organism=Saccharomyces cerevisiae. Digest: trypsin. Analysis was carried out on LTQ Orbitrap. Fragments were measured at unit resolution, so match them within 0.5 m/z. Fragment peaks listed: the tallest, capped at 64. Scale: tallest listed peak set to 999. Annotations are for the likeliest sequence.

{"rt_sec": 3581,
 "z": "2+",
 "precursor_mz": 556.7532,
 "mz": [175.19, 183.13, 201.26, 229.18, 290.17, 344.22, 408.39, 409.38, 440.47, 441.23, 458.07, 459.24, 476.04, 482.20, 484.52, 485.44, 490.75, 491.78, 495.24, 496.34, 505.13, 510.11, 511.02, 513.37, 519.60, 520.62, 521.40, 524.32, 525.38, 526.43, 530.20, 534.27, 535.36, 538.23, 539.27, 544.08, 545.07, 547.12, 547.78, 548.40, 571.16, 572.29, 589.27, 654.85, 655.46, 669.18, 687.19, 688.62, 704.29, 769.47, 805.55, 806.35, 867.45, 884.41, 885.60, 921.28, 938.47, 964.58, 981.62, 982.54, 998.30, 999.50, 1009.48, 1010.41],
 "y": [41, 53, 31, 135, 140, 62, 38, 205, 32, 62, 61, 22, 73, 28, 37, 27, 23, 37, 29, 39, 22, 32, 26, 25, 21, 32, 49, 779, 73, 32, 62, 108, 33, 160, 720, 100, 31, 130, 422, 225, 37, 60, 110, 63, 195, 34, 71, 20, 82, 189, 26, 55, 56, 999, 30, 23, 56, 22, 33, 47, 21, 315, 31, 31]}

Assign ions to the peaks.
y3 +LDR[+6.0201]: 409.38
y4 +D: 524.32
y5 +M: 655.46
y6 +N: 769.47
y7 +D: 884.41
y8 +D: 999.50
b2 +ID: 229.18
b3 +D: 344.22
b5 +NM: 589.27
b6 +D: 704.29
y7-NH3: 867.45
b4-NH3: 441.23
b5-NH3: 572.29
b6-NH3: 687.19
a2: 201.26
precursor-H2O^2: 547.78
y4+i: 525.38
y7+i: 885.60

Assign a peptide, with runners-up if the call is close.
IDDNMDLDR[+6.0201], probability 0.99

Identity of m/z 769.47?
For m/z 769.47, the assignment is y6: the last 6 residues (NMDLDR), charge 1+.

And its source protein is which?
Translation initiation factor eIF2B subunit epsilon (GCD6, P32501), residues 420 to 428.

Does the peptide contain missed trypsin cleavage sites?
No, none.

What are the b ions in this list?
b2, b3, b5 and b6.